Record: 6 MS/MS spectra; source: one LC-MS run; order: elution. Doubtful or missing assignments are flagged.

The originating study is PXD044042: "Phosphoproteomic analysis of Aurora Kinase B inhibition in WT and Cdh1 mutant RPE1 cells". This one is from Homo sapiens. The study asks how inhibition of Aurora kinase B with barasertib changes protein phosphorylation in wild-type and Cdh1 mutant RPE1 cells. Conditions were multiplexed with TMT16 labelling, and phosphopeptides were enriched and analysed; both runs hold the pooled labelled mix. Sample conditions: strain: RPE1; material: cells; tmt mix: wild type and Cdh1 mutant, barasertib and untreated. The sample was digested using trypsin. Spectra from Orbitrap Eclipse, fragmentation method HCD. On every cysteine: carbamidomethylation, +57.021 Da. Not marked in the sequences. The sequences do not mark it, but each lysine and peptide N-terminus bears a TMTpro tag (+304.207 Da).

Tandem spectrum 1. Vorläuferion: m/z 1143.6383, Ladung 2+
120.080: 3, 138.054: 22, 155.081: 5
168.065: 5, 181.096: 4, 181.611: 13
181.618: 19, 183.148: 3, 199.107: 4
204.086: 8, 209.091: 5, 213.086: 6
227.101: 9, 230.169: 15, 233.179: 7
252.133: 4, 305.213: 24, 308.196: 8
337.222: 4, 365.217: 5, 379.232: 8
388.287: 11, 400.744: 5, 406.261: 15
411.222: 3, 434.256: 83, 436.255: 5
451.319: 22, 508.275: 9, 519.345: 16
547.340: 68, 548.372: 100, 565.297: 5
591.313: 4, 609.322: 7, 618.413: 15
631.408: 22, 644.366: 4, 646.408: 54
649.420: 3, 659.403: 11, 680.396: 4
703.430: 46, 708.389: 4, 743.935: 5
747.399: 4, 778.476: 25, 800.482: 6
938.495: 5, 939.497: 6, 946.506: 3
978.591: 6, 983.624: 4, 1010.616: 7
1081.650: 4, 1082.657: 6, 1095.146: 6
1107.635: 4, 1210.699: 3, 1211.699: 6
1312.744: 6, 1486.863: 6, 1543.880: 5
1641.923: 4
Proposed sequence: ELVGPPLAETVFT(ph)PK - very likely, 95%
Mass error: +2.2 ppm
Matched peaks:
120.080: 3 F immonium, 138.054: 22 n/a, 155.081: 5 GP internal
168.065: 5 n/a, 181.096: 4 n/a, 181.611: 13 n/a
181.618: 19 n/a, 183.148: 3 n/a, 199.107: 4 n/a
204.086: 8 n/a, 209.091: 5 n/a, 213.086: 6 n/a
227.101: 9 n/a, 230.169: 15 n/a, 233.179: 7 n/a
252.133: 4 GPP internal, 305.213: 24 intact tag, 308.196: 8 PPL internal
337.222: 4 n/a, 365.217: 5 GPPL internal, 379.232: 8 PPLA internal
388.287: 11 n/a, 400.744: 5 n/a, 406.261: 15 a1
411.222: 3 PLAE internal, 434.256: 83 b1, 436.255: 5 n/a
451.319: 22 y1, 508.275: 9 PPLAE internal, 519.345: 16 a2
547.340: 68 b2, 548.372: 100 y2, 565.297: 5 n/a
591.313: 4 n/a, 609.322: 7 PPLAET internal, 618.413: 15 a3
631.408: 22 y3-98, 644.366: 4 n/a, 646.408: 54 b3
649.420: 3 n/a, 659.403: 11 n/a, 680.396: 4 n/a
703.430: 46 b4, 708.389: 4 n/a, 743.935: 5 n/a
747.399: 4 n/a, 778.476: 25 y4-98, 800.482: 6 b5
938.495: 5 n/a, 939.497: 6 n/a, 946.506: 3 n/a
978.591: 6 y6-98, 983.624: 4 n/a, 1010.616: 7 b7
1081.650: 4 b8, 1082.657: 6 n/a, 1095.146: 6 n/a
1107.635: 4 y7-98, 1210.699: 3 b9, 1211.699: 6 n/a
1312.744: 6 n/a, 1486.863: 6 n/a, 1543.880: 5 n/a
1641.923: 4 n/a

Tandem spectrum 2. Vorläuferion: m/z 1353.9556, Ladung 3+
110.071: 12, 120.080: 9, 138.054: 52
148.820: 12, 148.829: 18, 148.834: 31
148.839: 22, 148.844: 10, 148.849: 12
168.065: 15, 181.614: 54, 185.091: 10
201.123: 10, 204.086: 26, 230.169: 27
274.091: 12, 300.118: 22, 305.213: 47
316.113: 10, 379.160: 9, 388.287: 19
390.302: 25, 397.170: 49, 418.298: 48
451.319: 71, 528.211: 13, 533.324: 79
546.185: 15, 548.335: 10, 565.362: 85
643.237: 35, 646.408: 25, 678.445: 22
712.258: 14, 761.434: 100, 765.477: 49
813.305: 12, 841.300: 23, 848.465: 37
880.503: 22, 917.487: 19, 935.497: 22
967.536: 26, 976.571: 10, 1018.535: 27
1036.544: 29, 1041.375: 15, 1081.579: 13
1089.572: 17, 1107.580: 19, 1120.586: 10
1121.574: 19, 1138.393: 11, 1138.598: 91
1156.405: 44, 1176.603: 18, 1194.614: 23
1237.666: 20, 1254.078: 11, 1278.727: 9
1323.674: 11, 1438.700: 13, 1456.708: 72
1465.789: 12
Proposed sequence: LDLDSSTASFDPPSDMDS(ph)EAEDLVGNSDSLNK - toss-up, 50% or LDLDSSTASFDPPS(ph)DMDSEAEDLVGNSDSLNK - toss-up, 50%
Localization is not certain.
Matched peaks, assuming the first:
110.071: 12 n/a, 120.080: 9 F immonium, 138.054: 52 n/a
148.820: 12 n/a, 148.829: 18 n/a, 148.834: 31 n/a
148.839: 22 n/a, 148.844: 10 n/a, 148.849: 12 n/a
168.065: 15 n/a, 181.614: 54 n/a, 185.091: 10 PS internal
201.123: 10 SL internal, 204.086: 26 n/a, 230.169: 27 n/a
274.091: 12 n/a, 300.118: 22 PSD internal, 305.213: 47 intact tag
316.113: 10 AED internal, 379.160: 9 n/a, 388.287: 19 n/a
390.302: 25 a1, 397.170: 49 DPPS internal, 418.298: 48 b1
451.319: 71 y1, 528.211: 13 PPSDM internal, 533.324: 79 b2
546.185: 15 PSDMD internal, 548.335: 10 y2-17, 565.362: 85 y2
643.237: 35 PPSDMD internal, 646.408: 25 b3, 678.445: 22 y3
712.258: 14 n/a, 761.434: 100 b4, 765.477: 49 y4
813.305: 12 n/a, 841.300: 23 n/a, 848.465: 37 b5
880.503: 22 y5, 917.487: 19 b6-18, 935.497: 22 b6
967.536: 26 y6, 976.571: 10 n/a, 1018.535: 27 b7-18
1036.544: 29 b7, 1041.375: 15 n/a, 1081.579: 13 y7
1089.572: 17 b8-18, 1107.580: 19 b8, 1120.586: 10 y8-18
1121.574: 19 y8-17, 1138.393: 11 n/a, 1138.598: 91 y8
1156.405: 44 n/a, 1176.603: 18 b9-18, 1194.614: 23 b9
1237.666: 20 y9, 1254.078: 11 n/a, 1278.727: 9 n/a
1323.674: 11 b10-18, 1438.700: 13 b11-18, 1456.708: 72 b11
1465.789: 12 y11

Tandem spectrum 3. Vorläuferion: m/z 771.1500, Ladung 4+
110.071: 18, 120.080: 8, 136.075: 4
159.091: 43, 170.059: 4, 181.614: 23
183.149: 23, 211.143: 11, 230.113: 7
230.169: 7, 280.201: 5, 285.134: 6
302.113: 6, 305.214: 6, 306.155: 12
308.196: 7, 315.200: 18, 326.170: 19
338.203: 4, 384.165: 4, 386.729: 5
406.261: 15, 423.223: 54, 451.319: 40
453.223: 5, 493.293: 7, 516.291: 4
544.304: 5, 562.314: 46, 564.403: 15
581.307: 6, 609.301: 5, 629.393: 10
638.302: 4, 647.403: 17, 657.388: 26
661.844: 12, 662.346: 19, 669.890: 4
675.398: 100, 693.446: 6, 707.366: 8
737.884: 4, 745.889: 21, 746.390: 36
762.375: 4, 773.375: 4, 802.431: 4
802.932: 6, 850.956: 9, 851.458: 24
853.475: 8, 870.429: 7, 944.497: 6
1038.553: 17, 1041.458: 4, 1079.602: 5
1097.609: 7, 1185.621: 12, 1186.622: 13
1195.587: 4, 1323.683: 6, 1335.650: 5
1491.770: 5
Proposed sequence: TSS(ph)LPPLDWPLPAHFGQCELK - very likely, 95%
Mass error: +0.6 ppm
Matched peaks:
110.071: 18 H immonium, 120.080: 8 F immonium, 136.075: 4 n/a
159.091: 43 W immonium, 170.059: 4 n/a, 181.614: 23 n/a
183.149: 23 LP-28 internal, 211.143: 11 LP internal, 230.113: 7 n/a
230.169: 7 n/a, 280.201: 5 n/a, 285.134: 6 HF internal
302.113: 6 DW internal, 305.214: 6 intact tag, 306.155: 12 PAH internal
308.196: 7 LPP internal, 315.200: 18 n/a, 326.170: 19 PLD internal
338.203: 4 n/a, 384.165: 4 n/a, 386.729: 5 n/a
406.261: 15 b1, 423.223: 54 PPLD internal, 451.319: 40 y1
453.223: 5 PAHF internal, 493.293: 7 b2, 516.291: 4 PLPAH internal
544.304: 5 n/a, 562.314: 46 b3-98, 564.403: 15 y2
581.307: 6 n/a, 609.301: 5 PPLDW internal, 629.393: 10 n/a
638.302: 4 PAHFGQ internal, 647.403: 17 n/a, 657.388: 26 n/a
661.844: 12 y8^2+, 662.346: 19 y8^2+ iso1, 669.890: 4 n/a
675.398: 100 b4-98, 693.446: 6 y3, 707.366: 8 n/a
737.884: 4 n/a, 745.889: 21 y10^2+, 746.390: 36 y10^2+ iso1
762.375: 4 n/a, 773.375: 4 b4, 802.431: 4 y11^2+
802.932: 6 y11^2+ iso1, 850.956: 9 y12^2+, 851.458: 24 n/a
853.475: 8 y4, 870.429: 7 b5, 944.497: 6 n/a
1038.553: 17 y6, 1041.458: 4 n/a, 1079.602: 5 n/a
1097.609: 7 b8-98, 1185.621: 12 y7, 1186.622: 13 y7 iso1
1195.587: 4 b8, 1323.683: 6 n/a, 1335.650: 5 n/a
1491.770: 5 n/a

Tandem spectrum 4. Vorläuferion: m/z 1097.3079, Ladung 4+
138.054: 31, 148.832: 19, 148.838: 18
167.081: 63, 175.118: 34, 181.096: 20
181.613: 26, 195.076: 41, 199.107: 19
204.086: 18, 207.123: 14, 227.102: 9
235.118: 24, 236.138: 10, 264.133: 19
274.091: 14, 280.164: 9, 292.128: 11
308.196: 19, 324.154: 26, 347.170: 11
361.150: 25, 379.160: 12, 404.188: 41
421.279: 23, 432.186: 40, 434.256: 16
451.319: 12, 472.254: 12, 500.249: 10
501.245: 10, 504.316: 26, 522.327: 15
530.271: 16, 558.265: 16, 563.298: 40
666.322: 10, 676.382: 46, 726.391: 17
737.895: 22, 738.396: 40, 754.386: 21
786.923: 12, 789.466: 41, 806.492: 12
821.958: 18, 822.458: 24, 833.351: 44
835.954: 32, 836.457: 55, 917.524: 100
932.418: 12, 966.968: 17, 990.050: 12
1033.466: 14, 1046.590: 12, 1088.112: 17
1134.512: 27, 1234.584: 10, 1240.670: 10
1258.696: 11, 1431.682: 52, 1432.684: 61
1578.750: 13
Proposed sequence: EEILQPPEPHPVPPILTPS(ph)PPSAFPTVTTVWQDNDR - toss-up, 50% or EEILQPPEPHPVPPILT(ph)PSPPSAFPTVTTVWQDNDR - long shot, 30% or EEILQPPEPHPVPPILTPSPPS(ph)AFPTVTTVWQDNDR - long shot, 10%
Localization is not certain.
Matched peaks, assuming the first:
138.054: 31 n/a, 148.832: 19 n/a, 148.838: 18 n/a
167.081: 63 n/a, 175.118: 34 y1, 181.096: 20 n/a
181.613: 26 n/a, 195.076: 41 n/a, 199.107: 19 n/a
204.086: 18 n/a, 207.123: 14 n/a, 227.102: 9 n/a
235.118: 24 n/a, 236.138: 10 n/a, 264.133: 19 n/a
274.091: 14 n/a, 280.164: 9 n/a, 292.128: 11 n/a
308.196: 19 PPI internal, 324.154: 26 PPE internal, 347.170: 11 n/a
361.150: 25 n/a, 379.160: 12 n/a, 404.188: 41 y3
421.279: 23 PPIL internal, 432.186: 40 n/a, 434.256: 16 b1
451.319: 12 n/a, 472.254: 12 n/a, 500.249: 10 PPSAF internal
501.245: 10 n/a, 504.316: 26 PVPPI internal, 522.327: 15 PPILT internal
530.271: 16 n/a, 558.265: 16 PPEPH internal, 563.298: 40 b2
666.322: 10 n/a, 676.382: 46 b3, 726.391: 17 n/a
737.895: 22 b10^2+, 738.396: 40 b10^2+ iso1, 754.386: 21 n/a
786.923: 12 n/a, 789.466: 41 b4, 806.492: 12 n/a
821.958: 18 n/a, 822.458: 24 n/a, 833.351: 44 y6
835.954: 32 b12^2+, 836.457: 55 b12^2+ iso1, 917.524: 100 b5
932.418: 12 y7, 966.968: 17 n/a, 990.050: 12 n/a
1033.466: 14 y8, 1046.590: 12 n/a, 1088.112: 17 n/a
1134.512: 27 y9, 1234.584: 10 n/a, 1240.670: 10 b8
1258.696: 11 n/a, 1431.682: 52 y12, 1432.684: 61 y12 iso1
1578.750: 13 y13

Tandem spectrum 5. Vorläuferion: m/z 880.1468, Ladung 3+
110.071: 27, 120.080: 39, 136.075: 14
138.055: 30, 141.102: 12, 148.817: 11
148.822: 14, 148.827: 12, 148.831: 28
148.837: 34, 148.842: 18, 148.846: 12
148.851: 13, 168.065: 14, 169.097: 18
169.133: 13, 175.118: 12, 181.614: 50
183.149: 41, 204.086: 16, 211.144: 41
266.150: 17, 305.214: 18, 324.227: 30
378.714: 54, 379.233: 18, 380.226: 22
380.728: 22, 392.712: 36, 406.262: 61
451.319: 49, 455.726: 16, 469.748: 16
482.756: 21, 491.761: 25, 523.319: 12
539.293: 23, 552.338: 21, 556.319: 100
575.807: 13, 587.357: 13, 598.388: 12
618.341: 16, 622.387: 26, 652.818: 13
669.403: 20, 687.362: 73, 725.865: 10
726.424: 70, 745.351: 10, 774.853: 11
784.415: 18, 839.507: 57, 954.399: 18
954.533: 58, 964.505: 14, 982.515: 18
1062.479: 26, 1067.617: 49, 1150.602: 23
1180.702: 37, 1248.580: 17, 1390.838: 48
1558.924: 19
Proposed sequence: TPDS(ph)PPTPAPLLLDLGIPVGQR - near certain, 99%
Mass error: +3.1 ppm
Matched peaks:
110.071: 27 n/a, 120.080: 39 n/a, 136.075: 14 n/a
138.055: 30 n/a, 141.102: 12 PA-28 internal, 148.817: 11 n/a
148.822: 14 n/a, 148.827: 12 n/a, 148.831: 28 n/a
148.837: 34 n/a, 148.842: 18 n/a, 148.846: 12 n/a
148.851: 13 n/a, 168.065: 14 n/a, 169.097: 18 PA internal
169.133: 13 n/a, 175.118: 12 y1, 181.614: 50 n/a
183.149: 41 PL-28 internal, 204.086: 16 n/a, 211.144: 41 PL internal
266.150: 17 PAP internal, 305.214: 18 intact tag, 324.227: 30 PLL internal
378.714: 54 n/a, 379.233: 18 PAPL internal, 380.226: 22 n/a
380.728: 22 n/a, 392.712: 36 n/a, 406.262: 61 b1
451.319: 49 n/a, 455.726: 16 n/a, 469.748: 16 n/a
482.756: 21 n/a, 491.761: 25 n/a, 523.319: 12 n/a
539.293: 23 y5-17, 552.338: 21 PLLLD internal, 556.319: 100 y5
575.807: 13 n/a, 587.357: 13 n/a, 598.388: 12 n/a
618.341: 16 b3, 622.387: 26 n/a, 652.818: 13 n/a
669.403: 20 y6, 687.362: 73 b4-98, 725.865: 10 n/a
726.424: 70 y7, 745.351: 10 n/a, 774.853: 11 n/a
784.415: 18 b5-98, 839.507: 57 y8, 954.399: 18 n/a
954.533: 58 y9, 964.505: 14 n/a, 982.515: 18 b7-98
1062.479: 26 b7-18, 1067.617: 49 y10, 1150.602: 23 b9-98
1180.702: 37 y11, 1248.580: 17 b9, 1390.838: 48 y13
1558.924: 19 y15

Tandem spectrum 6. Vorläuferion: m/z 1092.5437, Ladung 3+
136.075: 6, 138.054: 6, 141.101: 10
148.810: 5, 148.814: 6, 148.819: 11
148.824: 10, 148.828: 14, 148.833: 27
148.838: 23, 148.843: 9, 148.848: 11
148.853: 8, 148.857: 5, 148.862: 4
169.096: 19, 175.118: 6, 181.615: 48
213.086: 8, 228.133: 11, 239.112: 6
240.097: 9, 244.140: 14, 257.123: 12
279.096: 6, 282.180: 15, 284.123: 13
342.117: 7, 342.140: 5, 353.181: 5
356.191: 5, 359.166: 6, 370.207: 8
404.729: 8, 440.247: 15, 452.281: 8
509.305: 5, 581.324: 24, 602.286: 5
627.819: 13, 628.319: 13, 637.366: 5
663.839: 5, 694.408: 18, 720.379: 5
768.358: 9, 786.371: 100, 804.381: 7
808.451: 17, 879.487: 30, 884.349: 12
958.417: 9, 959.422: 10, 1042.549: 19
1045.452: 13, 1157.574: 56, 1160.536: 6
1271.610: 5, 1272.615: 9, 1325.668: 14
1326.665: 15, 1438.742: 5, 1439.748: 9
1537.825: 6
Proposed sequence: FEINAYDPAIVQQLILSGDPSSGVDS(ph)R - near certain, 99%
Mass error: +0.3 ppm
Matched peaks:
136.075: 6 Y immonium, 138.054: 6 n/a, 141.101: 10 PA-28 internal
148.810: 5 n/a, 148.814: 6 n/a, 148.819: 11 n/a
148.824: 10 n/a, 148.828: 14 n/a, 148.833: 27 n/a
148.838: 23 n/a, 148.843: 9 n/a, 148.848: 11 n/a
148.853: 8 n/a, 148.857: 5 n/a, 148.862: 4 n/a
169.096: 19 PA internal, 175.118: 6 y1, 181.615: 48 n/a
213.086: 8 DP internal, 228.133: 11 IN internal, 239.112: 6 n/a
240.097: 9 n/a, 244.140: 14 y2-98, 257.123: 12 QQ internal
279.096: 6 YD internal, 282.180: 15 PAI internal, 284.123: 13 DPA internal
342.117: 7 y2, 342.140: 5 n/a, 353.181: 5 n/a
356.191: 5 VQQ internal, 359.166: 6 y3-98, 370.207: 8 QQL internal
404.729: 8 n/a, 440.247: 15 n/a, 452.281: 8 b1
509.305: 5 PAIVQ internal, 581.324: 24 b2, 602.286: 5 y6-98
627.819: 13 n/a, 628.319: 13 n/a, 637.366: 5 PAIVQQ internal
663.839: 5 n/a, 694.408: 18 b3, 720.379: 5 n/a
768.358: 9 n/a, 786.371: 100 y8-98, 804.381: 7 n/a
808.451: 17 b4, 879.487: 30 b5, 884.349: 12 y8
958.417: 9 y10-98, 959.422: 10 y10-98 iso1, 1042.549: 19 b6
1045.452: 13 y11-98, 1157.574: 56 b7, 1160.536: 6 n/a
1271.610: 5 y13-98, 1272.615: 9 n/a, 1325.668: 14 b9
1326.665: 15 b9 iso1, 1438.742: 5 b10, 1439.748: 9 b10 iso1
1537.825: 6 b11